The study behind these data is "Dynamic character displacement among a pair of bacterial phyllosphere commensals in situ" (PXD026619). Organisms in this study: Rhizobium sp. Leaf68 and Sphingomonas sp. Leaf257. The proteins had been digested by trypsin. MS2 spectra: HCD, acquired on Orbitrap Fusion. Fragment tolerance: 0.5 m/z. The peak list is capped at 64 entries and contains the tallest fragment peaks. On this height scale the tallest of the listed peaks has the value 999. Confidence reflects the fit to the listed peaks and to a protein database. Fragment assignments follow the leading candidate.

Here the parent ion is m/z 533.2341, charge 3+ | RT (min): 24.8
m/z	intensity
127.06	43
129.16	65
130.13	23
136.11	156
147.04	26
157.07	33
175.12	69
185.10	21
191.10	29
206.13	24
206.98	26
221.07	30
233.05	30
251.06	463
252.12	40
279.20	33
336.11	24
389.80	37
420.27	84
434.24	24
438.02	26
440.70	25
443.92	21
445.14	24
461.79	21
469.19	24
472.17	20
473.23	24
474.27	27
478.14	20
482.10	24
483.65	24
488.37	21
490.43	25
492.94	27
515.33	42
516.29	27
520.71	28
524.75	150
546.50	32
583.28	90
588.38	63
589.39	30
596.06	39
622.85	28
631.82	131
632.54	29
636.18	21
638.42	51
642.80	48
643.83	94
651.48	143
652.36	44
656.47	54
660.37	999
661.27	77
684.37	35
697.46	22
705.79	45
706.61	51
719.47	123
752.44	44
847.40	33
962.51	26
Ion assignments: {"660.37": "y12++", "251.06": "a2", "136.11": "imm. Y", "651.48": "y12-H2O++", "631.82": "y11++", "583.28": "y5", "420.27": "y4", "175.12": "y1", "588.38": "y10++", "684.37": "y6", "847.40": "y7", "279.20": "b2", "962.51": "y8", "336.11": "b3", "636.18": "b6"}
Putative peptide: DYGSGRDYTYSSAR
Conf.: 99%
Mods: none | Elemental formula: C67H96N20O26 | Backbone bonds with an ion: 9 of 13 | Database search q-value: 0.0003 | Precursor neutral mass: 1596.680 Da